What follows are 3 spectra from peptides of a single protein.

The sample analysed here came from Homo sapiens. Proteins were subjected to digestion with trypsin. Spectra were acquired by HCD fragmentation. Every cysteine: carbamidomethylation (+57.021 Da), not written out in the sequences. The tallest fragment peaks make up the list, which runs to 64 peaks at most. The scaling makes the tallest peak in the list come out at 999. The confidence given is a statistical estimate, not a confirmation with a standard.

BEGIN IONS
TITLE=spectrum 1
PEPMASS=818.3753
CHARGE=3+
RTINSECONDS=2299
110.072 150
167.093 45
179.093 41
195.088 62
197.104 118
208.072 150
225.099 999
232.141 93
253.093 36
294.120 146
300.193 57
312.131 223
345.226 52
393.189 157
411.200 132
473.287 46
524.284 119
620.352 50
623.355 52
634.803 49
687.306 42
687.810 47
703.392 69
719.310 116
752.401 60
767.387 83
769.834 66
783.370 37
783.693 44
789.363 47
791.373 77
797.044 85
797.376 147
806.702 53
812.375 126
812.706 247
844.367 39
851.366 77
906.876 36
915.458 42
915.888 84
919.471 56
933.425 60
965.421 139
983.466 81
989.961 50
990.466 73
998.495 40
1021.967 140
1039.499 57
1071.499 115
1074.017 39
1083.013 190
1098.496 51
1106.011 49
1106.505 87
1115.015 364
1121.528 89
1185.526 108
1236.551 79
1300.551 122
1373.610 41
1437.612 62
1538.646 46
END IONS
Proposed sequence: SHSVIVEYTHDSDTDM(+15.99)FQIGR
Probability: 99%
Matched peaks:
110.072 → imm. H
197.104 → a2
225.099 → b2
232.141 → y2
253.093 → int. HD
294.120 → b3-H2O
300.193 → int. SVI
312.131 → b3
345.226 → y3
393.189 → b4-H2O
411.200 → b4
473.287 → y4
524.284 → b5
620.352 → y5
623.355 → b6
634.803 → b11++
687.306 → y12-CH4SO++
687.810 → y12-CH4SO++ M+1
703.392 → y6-CH4SO
719.310 → y12++
752.401 → b7
767.387 → y6
769.834 → y13++
789.363 → y20+++
797.044 → parent-CH4SO+++
797.376 → parent-CH4SO+++ M+1
812.375 → parent-H2O+++
812.706 → parent-NH3+++
851.366 → y14++
906.876 → y15-H2O++
915.458 → b8
915.888 → y15++
919.471 → y8-CH4SO
933.425 → y16-CH4SO++
965.421 → y16++
983.466 → y8
989.961 → y17-CH4SO++
990.466 → y17-CH4SO++ M+1
998.495 → b9-H2O
1021.967 → y17++
1039.499 → y18-CH4SO++
1071.499 → y18++
1083.013 → y19-CH4SO++
1098.496 → y9
1106.011 → y19-H2O++
1106.505 → y19-NH3++
1115.015 → y19++
1121.528 → y10-CH4SO
1185.526 → y10
1236.551 → y11-CH4SO
1300.551 → y11
1373.610 → y12-CH4SO
1437.612 → y12

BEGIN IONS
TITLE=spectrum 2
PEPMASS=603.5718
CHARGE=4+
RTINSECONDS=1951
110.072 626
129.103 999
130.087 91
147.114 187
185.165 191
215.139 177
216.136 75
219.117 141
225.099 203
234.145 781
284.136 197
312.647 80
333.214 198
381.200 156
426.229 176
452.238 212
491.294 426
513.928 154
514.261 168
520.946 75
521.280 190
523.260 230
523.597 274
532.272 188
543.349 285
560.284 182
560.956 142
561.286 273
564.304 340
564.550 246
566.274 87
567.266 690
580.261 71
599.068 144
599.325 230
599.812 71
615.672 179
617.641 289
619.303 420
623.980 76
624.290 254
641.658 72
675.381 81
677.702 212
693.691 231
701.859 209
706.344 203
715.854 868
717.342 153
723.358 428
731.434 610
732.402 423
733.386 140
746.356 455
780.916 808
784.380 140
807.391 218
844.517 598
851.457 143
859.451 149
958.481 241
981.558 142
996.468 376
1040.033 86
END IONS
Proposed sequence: RSHAN(+0.98)GVKPDVMHHISTPLVSK
Probability: 99%
Matched peaks:
110.072 → imm. H
129.103 → y1-H2O
130.087 → y1-NH3
147.114 → y1
215.139 → y4-NH3++
216.136 → y2-H2O
225.099 → int. SH
234.145 → y2
284.136 → b5++
312.647 → b6++
333.214 → y3
381.200 → b3
426.229 → b8++
452.238 → b4
491.294 → y9++
520.946 → y14+++
523.260 → b14+++
523.597 → b14+++ M+1
532.272 → b10++
543.349 → y5
560.956 → b15+++
561.286 → b15+++ M+1
564.550 → y21++++
567.266 → b5
580.261 → int. PDVMH
599.068 → parent-H2O++++
599.325 → parent-NH3++++
615.672 → y17+++
624.290 → b6
677.702 → y19+++
693.691 → b19+++
715.854 → b13++
723.358 → b7
731.434 → y7
780.916 → y14++
784.380 → b14++
844.517 → y8
851.457 → b8
1040.033 → b19++

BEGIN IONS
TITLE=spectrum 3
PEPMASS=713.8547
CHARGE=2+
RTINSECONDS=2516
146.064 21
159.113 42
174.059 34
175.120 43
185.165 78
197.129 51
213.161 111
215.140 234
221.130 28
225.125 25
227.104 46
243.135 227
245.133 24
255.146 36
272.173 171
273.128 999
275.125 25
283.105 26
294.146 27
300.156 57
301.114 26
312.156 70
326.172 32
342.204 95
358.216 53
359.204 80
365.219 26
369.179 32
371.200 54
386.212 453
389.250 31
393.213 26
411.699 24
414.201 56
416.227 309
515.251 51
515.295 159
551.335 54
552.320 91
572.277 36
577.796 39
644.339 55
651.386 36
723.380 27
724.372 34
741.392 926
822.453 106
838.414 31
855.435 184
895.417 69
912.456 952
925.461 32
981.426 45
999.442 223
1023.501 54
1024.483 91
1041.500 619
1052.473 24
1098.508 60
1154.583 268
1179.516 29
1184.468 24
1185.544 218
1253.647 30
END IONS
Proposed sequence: (+42.01)-MVLEGNPEVGSPR
Probability: 99%
Matched peaks:
146.064 → a1
174.059 → b1
175.120 → y1
185.165 → int. VL-CO
213.161 → int. VL
215.140 → int. LE-CO
225.125 → int. LE-H2O
227.104 → int. PE
243.135 → int. LE
245.133 → a2
255.146 → y2-NH3
272.173 → y2
273.128 → b2
283.105 → int. EGN-H2O
300.156 → int. LEG
301.114 → int. EGN
326.172 → int. PEV
342.204 → int. VLE
358.216 → a3
359.204 → y3
371.200 → y7++
386.212 → b3
414.201 → int. LEGN
416.227 → y4
515.251 → b4
515.295 → y5
572.277 → b5
577.796 → y11++
644.339 → y6
723.380 → y7-H2O
741.392 → y7
838.414 → y8-NH3
855.435 → y8
912.456 → y9
1041.500 → y10
1154.583 → y11
1253.647 → y12

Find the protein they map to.
E3 ubiquitin-protein ligase pellino homolog 3 (PELI3, Q8N2H9).

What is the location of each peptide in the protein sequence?
MVLEGNPEVGSPR (1-13), RSHANGVKPDVMHHISTPLVSK (97-118), SHSVIVEYTHDSDTDMFQIGR (135-155).

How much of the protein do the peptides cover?
56/469 residues (12%).